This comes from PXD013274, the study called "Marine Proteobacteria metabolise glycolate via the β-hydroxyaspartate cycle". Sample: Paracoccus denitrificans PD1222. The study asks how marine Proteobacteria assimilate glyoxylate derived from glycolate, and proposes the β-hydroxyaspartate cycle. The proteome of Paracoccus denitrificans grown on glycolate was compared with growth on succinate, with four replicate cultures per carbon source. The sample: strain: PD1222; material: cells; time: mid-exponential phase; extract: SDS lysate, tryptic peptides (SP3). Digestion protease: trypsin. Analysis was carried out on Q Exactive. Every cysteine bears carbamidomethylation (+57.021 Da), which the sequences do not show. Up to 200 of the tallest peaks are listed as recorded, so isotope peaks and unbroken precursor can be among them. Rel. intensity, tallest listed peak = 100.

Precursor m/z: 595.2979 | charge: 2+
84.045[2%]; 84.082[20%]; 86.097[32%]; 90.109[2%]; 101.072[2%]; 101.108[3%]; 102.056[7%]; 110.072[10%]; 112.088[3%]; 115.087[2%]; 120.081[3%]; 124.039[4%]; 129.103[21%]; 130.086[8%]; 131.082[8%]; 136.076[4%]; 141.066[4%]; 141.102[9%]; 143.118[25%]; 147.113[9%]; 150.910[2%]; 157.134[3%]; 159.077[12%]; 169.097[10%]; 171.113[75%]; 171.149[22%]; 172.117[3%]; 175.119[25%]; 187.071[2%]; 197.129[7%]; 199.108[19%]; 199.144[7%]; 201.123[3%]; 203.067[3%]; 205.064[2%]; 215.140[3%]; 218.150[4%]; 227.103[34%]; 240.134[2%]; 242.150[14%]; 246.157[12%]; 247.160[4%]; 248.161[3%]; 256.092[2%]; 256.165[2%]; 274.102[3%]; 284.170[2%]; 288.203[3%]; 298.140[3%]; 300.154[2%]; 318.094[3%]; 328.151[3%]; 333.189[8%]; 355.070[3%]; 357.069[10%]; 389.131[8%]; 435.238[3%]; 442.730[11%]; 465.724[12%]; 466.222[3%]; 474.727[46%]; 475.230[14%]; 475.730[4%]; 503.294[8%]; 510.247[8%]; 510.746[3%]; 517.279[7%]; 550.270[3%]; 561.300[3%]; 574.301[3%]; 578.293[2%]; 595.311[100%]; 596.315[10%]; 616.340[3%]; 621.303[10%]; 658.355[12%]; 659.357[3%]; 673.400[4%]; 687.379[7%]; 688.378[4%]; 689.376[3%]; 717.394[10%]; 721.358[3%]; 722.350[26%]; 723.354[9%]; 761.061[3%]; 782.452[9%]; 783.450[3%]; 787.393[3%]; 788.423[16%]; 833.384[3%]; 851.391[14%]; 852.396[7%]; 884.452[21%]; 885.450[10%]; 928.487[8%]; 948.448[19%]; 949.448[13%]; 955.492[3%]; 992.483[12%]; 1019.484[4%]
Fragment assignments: 175.119 is y1 +R; 288.203 is y2 +I; 435.238 is y3 +M[+15.9949]; 550.270 is y4 +D; 621.303 is y5 +A; 722.350 is y6 +T; 851.391 is y7 +E; 948.448 is y8 +P; 474.727 is y8²⁺; 1019.484 is y9 +A; 510.247 is y9²⁺; 171.113 is b2 +VA; 242.150 is b3 +A; 658.355 is y6-CH4SO; 787.393 is y7-CH4SO; 833.384 is y7-H2O; 884.452 is y8-CH4SO; 442.730 is y8-CH4SO²⁺; 465.724 is y8-H2O²⁺; 143.118 is a2; 141.102 is int(AP-CO); 159.077 is int(AD-CO); 169.097 is int(AP); 187.071 is int(AD); 199.108 is int(PE-CO); 227.103 is int(PE); 240.134 is int(AAP); 298.140 is int(APE); 328.151 is int(PET); 84.045 is imm(E-H2O); 86.097 is imm(L/I); 102.056 is imm(E); 112.088 is imm(R-NH3); 172.117 is b2 iso1; 466.222 is y8-H2O²⁺ iso1; 475.230 is y8²⁺ iso1; 475.730 is y8²⁺ iso2; 510.746 is y9²⁺ iso1; 659.357 is y6-CH4SO iso1; 723.354 is y6 iso1; 852.396 is y7 iso1; 885.450 is y8-CH4SO iso1; 949.448 is y8 iso1
Rank 1: VAAPETADM[+15.9949]IR
Conf.: 0.99
Error: +0.3 ppm
Intensity explained: 55%
Protein match: FAD-dependent pyridine nucleotide-disulfide oxidoreductase (Pden_2324, A1B4H1)
Residues: 181-191
Observed mass: 1188.581 Da
Apparently also in the isolation window: VVGM[+15.9949]AGVLDSAR/2 at m/z 595.81, with 199.144 is b2; 246.157 is y2; 256.165 is b3; 333.189 is y3; 561.300 is y5; 717.394 is y7; 788.423 is y8; 992.483 is y10